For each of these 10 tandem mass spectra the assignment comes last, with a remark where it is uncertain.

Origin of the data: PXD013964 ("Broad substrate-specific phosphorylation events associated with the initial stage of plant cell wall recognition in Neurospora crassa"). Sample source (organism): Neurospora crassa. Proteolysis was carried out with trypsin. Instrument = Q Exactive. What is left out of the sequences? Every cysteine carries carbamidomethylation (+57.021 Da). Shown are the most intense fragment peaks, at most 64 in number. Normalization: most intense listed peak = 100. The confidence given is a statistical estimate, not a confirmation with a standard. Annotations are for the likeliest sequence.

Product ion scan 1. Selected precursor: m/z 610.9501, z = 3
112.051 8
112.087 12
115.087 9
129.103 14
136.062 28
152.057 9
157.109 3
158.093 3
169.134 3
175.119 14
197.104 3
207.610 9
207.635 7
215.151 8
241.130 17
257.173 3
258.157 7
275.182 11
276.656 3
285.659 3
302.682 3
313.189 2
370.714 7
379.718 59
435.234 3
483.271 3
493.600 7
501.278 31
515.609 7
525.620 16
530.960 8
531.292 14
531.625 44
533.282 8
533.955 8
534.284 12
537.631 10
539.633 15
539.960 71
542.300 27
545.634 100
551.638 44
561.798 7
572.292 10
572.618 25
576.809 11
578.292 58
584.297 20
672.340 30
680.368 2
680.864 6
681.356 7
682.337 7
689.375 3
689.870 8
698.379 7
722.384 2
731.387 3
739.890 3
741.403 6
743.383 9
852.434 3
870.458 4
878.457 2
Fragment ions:
- imm(R-NH3), 112.087
- y1-H2O, 157.109
- y1-NH3, 158.093
- y1, 175.119
- b2-NH3, 241.130
- b2, 258.157
- y7-H2O(2+), 370.714
- y7(2+), 379.718
- y8-H2O(2+), 435.234
- y5, 501.278
- y10(2+), 542.300
- y11-H3PO4(2+), 576.809
- precursor-H3PO4(3+), 578.292
- y7-NH3, 741.403
Top candidate: TRS[Phospho]RS[Phospho]PVETRPTAGR
Assignment confidence: 75%
Next best: T[Phospho]RSRS[Phospho]PVETRPTAGR - 10%

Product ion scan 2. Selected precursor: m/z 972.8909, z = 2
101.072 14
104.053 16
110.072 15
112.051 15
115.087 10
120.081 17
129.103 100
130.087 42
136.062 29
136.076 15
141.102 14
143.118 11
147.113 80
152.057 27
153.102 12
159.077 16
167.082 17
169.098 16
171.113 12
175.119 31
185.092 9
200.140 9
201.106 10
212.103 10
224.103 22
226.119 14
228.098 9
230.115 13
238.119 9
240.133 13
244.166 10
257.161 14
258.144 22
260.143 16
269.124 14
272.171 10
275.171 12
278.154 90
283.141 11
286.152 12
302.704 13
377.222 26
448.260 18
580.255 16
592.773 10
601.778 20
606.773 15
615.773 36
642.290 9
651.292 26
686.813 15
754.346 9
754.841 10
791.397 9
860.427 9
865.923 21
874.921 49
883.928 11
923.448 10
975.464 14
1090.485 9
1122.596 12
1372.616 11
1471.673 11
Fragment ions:
- imm(M), 104.053
- imm(F), 120.081
- y1-H2O, 129.103
- y1-NH3, 130.087
- y1, 147.113
- y2-H2O, 260.143
- b2-NH3, 269.124
- y2, 278.154
- b2, 286.152
- y3, 377.222
- y4, 448.260
- b8-H3PO4, 860.427
- b9-H3PO4, 975.464
- b10-H3PO4, 1090.485
Top candidate: ERLSSFAS[Phospho]DDS[Phospho]AAAVMK
Assignment confidence: 85%
Next best: ERLSS[Phospho]FASDDS[Phospho]AAAVMK - 5%; ERLS[Phospho]SFASDDS[Phospho]AAAVMK - 5%
Modified residues: phosphorylation on S8 and phosphorylation on S11
Monoisotopic mass: 1943.7737 Da
Cleavages seen: 5 of 16
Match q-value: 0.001

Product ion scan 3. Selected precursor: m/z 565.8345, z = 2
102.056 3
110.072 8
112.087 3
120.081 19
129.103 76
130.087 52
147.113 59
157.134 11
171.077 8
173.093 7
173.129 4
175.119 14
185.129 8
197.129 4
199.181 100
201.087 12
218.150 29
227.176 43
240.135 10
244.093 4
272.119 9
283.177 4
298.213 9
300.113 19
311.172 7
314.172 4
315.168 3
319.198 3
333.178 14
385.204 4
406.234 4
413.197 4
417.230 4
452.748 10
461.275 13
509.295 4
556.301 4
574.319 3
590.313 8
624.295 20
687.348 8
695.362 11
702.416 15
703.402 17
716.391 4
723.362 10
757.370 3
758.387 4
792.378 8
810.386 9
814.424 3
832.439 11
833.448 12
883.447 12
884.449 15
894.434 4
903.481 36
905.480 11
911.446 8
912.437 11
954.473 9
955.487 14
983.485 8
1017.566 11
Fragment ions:
- y1-H2O, 129.103
- y1-NH3, 130.087
- y1, 147.113
- int. LA-CO, 157.134
- int. LA, 185.129
- a2, 199.181
- y2, 218.150
- b2, 227.176
- int. DQ, 244.093
- b3, 298.213
- y7(2+), 417.230
- y8(2+), 452.748
- y9(2+), 509.295
- y5-H2O, 556.301
- y5, 574.319
- y6, 702.416
- y7, 833.448
- y9, 1017.566
Top candidate: ILAMKDQLAK
Assignment confidence: 99%
Modified residues: none
Monoisotopic mass: 1129.6529 Da
Cleavages seen: 7 of 9
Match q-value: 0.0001

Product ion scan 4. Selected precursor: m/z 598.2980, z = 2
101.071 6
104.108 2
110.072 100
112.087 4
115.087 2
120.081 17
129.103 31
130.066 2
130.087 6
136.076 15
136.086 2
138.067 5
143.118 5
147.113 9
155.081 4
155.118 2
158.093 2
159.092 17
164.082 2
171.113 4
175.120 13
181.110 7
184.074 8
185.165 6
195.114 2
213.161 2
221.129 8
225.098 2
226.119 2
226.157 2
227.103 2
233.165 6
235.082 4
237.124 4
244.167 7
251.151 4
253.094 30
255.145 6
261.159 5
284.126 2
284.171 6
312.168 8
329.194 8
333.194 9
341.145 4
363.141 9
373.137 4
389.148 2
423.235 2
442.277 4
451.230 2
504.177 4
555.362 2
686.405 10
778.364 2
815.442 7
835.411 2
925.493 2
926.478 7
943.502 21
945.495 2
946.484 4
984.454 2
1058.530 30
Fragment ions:
- imm(Q), 101.071
- imm(H), 110.072
- imm(R-NH3), 112.087
- int. IG-CO, 143.118
- int. GP, 155.081
- y1-NH3, 158.093
- int. IG, 171.113
- y1, 175.120
- a2, 225.098
- b2-H2O, 235.082
- b2, 253.094
- y2-NH3, 255.145
- y3-NH3, 312.168
- y3, 329.194
- b3-H2O, 363.141
- int. DQE, 373.137
- int. QEM, 389.148
- y4, 442.277
- int. DQEM, 504.177
- y5, 555.362
- y6, 686.405
- y7, 815.442
- y8-H2O, 925.493
- y8-NH3, 926.478
- y8, 943.502
- y9, 1058.530
Top candidate: HDQEMLIGPR
Assignment confidence: 99%
Modified residues: none
Monoisotopic mass: 1194.5815 Da
Cleavages seen: 8 of 9
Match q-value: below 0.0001

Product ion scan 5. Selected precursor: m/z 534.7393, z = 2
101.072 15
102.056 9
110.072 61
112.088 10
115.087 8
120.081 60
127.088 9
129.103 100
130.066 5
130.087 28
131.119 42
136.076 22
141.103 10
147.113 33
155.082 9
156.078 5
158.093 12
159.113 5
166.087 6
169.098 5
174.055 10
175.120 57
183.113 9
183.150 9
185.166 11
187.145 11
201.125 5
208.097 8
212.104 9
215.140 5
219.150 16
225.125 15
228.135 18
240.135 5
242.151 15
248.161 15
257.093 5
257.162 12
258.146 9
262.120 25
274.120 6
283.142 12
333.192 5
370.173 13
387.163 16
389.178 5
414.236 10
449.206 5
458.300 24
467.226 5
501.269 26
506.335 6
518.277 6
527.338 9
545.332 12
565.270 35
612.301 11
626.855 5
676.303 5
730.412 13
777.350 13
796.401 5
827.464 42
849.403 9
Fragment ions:
- a2, 101.072
- imm(E), 102.056
- y1-H2O, 129.103
- y1-NH3, 130.087
- y1, 147.113
- b3, 228.135
- y5-CH4SO, 501.269
- y5, 565.270
- y6-H2O, 676.303
- y7-CH4SO, 777.350
Top candidate: AGVM[Oxidation]EPSM[Oxidation]SK
Assignment confidence: 90%
Modified residues: oxidation on M4 and oxidation on M8
Monoisotopic mass: 1067.4627 Da
Cleavages seen: 3 of 9
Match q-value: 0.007

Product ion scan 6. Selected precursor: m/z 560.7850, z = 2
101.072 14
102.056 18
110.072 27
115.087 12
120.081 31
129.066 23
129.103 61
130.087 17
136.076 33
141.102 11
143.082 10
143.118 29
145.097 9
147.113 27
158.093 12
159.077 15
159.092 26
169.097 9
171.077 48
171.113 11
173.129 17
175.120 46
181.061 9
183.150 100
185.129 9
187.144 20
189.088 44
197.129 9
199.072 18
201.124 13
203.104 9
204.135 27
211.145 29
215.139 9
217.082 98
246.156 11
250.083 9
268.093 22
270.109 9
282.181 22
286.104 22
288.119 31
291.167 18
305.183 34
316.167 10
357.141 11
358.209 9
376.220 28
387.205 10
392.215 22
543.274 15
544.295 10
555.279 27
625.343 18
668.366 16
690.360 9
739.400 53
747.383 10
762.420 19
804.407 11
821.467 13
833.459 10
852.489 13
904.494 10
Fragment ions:
- y1-H2O, 129.103
- y1-NH3, 130.087
- y1, 147.113
- imm(W), 159.092
- a2, 189.088
- b2-H2O, 199.072
- y2, 204.135
- b2, 217.082
- b3-H2O, 270.109
- b3, 288.119
- y3, 305.183
- y4-H2O, 358.209
- y4, 376.220
- int. SIW, 387.205
- y5-H2O, 544.295
- y7, 762.420
- y8, 833.459
- y9, 904.494
Top candidate: TDAASIWATGK
Assignment confidence: 99%
Modified residues: none
Monoisotopic mass: 1119.5560 Da
Cleavages seen: 7 of 10
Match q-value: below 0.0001

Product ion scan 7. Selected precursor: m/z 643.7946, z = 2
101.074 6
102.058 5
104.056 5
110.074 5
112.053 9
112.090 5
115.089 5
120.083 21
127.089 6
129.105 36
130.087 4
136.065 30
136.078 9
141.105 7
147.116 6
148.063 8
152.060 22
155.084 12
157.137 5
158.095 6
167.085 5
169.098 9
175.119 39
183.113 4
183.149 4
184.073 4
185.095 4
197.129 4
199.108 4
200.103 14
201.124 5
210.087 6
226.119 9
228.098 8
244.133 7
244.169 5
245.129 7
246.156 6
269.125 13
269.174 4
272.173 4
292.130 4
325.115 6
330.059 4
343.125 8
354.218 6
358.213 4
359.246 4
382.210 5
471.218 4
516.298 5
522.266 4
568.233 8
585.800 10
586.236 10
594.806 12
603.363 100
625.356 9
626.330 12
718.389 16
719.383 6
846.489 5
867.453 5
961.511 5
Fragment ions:
- imm(F), 120.083
- y1-NH3, 158.095
- y1, 175.119
- b3-H3PO4, 228.098
- y2, 246.156
- b4-H3PO4, 343.125
- int. PFL, 358.213
- b5-H3PO4, 471.218
- precursor-H3PO4(2+), 594.806
- y5, 603.363
- y6, 718.389
- y7, 846.489
- y8, 961.511
Top candidate: GST[Phospho]DKDPFLAR
Assignment confidence: 60%
Next best: GS[Phospho]TDKDPFLAR - 40%

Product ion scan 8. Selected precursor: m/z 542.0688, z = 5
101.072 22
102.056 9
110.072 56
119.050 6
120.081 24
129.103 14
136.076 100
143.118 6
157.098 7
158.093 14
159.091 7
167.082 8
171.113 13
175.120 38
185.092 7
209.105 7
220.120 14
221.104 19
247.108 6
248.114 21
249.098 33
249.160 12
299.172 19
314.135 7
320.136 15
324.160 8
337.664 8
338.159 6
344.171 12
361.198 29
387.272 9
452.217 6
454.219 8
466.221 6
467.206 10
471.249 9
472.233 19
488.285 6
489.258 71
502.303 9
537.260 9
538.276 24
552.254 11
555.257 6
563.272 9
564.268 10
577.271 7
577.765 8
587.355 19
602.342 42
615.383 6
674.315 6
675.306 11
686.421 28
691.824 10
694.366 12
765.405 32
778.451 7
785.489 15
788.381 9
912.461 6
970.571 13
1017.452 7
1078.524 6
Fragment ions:
- a1, 101.072
- imm(E), 102.056
- imm(H), 110.072
- imm(F), 120.081
- imm(Y), 136.076
- int. PS-CO, 157.098
- y1-NH3, 158.093
- imm(W), 159.091
- int. PS-H2O, 167.082
- y1, 175.120
- int. PS, 185.092
- int. HA, 209.105
- b2-H2O, 248.114
- b2-NH3, 249.098
- int. PSE, 314.135
- b3-NH3, 320.136
- b6-H2O(2+), 337.664
- y2-NH3, 344.171
- y2, 361.198
- b4-H2O, 466.221
- b4-NH3, 467.206
- y3-H2O, 471.249
- y3-NH3, 472.233
- y3, 489.258
- b5-H2O, 537.260
- b10-H2O(2+), 577.271
- b10-NH3(2+), 577.765
- y4, 602.342
- b6-H2O, 674.315
- b6-NH3, 675.306
- b12-NH3(2+), 691.824
- y5, 765.405
- b7-NH3, 788.381
- b9-NH3, 1017.452
- y8, 1078.524
Top candidate: QHAFAHIDNHLDKTPSEYIQWR
Assignment confidence: 90%
Modified residues: none
Monoisotopic mass: 2705.3099 Da
Cleavages seen: 6 of 21
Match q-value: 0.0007

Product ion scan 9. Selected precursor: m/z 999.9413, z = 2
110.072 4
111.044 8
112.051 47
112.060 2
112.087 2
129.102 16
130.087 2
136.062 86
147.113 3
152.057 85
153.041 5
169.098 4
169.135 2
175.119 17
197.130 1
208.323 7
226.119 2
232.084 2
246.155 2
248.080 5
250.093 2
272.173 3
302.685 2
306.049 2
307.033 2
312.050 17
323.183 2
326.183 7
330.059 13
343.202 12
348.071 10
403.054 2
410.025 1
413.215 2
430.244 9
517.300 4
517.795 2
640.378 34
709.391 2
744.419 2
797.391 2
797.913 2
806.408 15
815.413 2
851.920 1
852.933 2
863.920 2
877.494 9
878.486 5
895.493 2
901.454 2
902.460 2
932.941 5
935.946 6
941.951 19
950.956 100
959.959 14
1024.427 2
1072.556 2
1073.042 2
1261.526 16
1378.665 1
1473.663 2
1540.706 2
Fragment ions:
- imm(R-NH3), 112.087
- y1, 175.119
- y2, 246.155
- y3-NH3, 326.183
- y3, 343.202
- y4-NH3, 413.215
- y4, 430.244
- y10-H3PO4(2+), 517.300
- y6, 640.378
- y7-H3PO4, 709.391
- y16-H3PO4(2+), 806.408
- y17-H3PO4(2+), 863.920
- y9-H3PO4, 877.494
- precursor-H3PO4(2+), 950.956
- b10, 1024.427
- b13-H3PO4, 1261.526
Top candidate: SSDTSSSSERPAS[Phospho]PLSPAR
Assignment confidence: 98%
Modified residues: phosphorylation on S13
Monoisotopic mass: 1997.8691 Da
Cleavages seen: 6 of 18

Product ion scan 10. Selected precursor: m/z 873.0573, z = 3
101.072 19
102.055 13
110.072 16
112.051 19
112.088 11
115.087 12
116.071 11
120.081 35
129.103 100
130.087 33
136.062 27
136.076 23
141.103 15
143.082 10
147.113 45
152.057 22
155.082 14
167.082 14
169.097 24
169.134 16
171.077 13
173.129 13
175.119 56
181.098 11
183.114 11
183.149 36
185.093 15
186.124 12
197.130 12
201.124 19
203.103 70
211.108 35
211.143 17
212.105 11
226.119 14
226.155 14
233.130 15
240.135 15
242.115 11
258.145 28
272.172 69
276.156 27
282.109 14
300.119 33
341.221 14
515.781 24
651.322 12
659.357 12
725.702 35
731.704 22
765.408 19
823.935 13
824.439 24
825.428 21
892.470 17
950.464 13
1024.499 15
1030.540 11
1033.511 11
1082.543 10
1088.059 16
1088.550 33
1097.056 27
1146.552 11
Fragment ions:
- imm(Q), 101.072
- imm(E), 102.055
- imm(R-NH3), 112.088
- y1-H2O, 129.103
- y1-NH3, 130.087
- y1, 147.113
- y3(2+), 203.103
- b2-H3PO4, 211.108
- y2-H2O, 258.145
- y2, 276.156
- y9(2+), 515.781
- y12-H3PO4(2+), 651.322
Top candidate: [Acetyl]-S[Phospho]VPLQNRVSDS[Phospho]SDGIDRIAEEK
Assignment confidence: 30%
Next best: [Acetyl]-SVPLQNRVS[Phospho]DS[Phospho]SDGIDRIAEEK - 20%; [Acetyl]-S[Phospho]VPLQNRVSDSS[Phospho]DGIDRIAEEK - 20%; [Acetyl]-SVPLQNRVS[Phospho]DSS[Phospho]DGIDRIAEEK - 20%